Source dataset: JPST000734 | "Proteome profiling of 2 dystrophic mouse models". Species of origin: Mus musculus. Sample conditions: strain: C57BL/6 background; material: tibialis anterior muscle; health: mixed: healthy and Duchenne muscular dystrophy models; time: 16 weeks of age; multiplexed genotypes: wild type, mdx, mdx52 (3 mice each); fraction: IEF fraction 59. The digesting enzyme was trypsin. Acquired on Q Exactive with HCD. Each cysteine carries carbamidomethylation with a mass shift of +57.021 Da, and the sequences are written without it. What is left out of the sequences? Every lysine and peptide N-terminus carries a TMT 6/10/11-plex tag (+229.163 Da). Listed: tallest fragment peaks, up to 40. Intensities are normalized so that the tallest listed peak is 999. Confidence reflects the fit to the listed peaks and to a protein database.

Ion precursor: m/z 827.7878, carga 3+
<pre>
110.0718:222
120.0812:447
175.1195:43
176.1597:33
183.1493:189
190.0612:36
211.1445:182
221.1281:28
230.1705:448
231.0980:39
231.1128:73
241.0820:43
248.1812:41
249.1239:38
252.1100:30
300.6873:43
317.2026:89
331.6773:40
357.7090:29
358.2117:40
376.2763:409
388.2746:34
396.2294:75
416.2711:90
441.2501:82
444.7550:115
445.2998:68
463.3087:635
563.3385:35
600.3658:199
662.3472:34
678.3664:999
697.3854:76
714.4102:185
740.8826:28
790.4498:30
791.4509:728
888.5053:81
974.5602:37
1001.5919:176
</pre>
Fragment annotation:
- y1, 376.2763
- y2, 463.3087
- y3, 600.3658
- y3^2+, 300.6873
- y4, 714.4102
- y4^2+, 357.7090
- y6, 974.5602
- y10^2+, 740.8826
- b1, 317.2026
- b2, 416.2711
- b3, 563.3385
- b4, 678.3664
- b5, 791.4509
- b6, 888.5053
- b7, 1001.5919
- y2-H2O, 445.2998
- y4-NH3, 697.3854
- a2, 388.2746
- internal IP-CO, 183.1493
- internal IP, 211.1445
- internal FT-CO, 221.1281
- internal TE, 231.0980
- internal FT-H2O, 231.1128
- internal FT, 249.1239
- internal NH, 252.1100
- internal PIF, 358.2117
- Imm-H, 110.0718
- Imm-F, 120.0812
- intact tag, 230.1705
Suggested sequence: SVFDIPIFTEEFLNHSK (confident)
Mods: only the fixed ones; Theoretical neutral mass: 2480.3357 Da; Precursor error: +2.4 ppm; Share of listed intensity explained: 91%; Cleavages seen: 12 of 16; Protein's organism: Mus musculus; Residues whose order the peaks leave open: F8-E11, F12-L13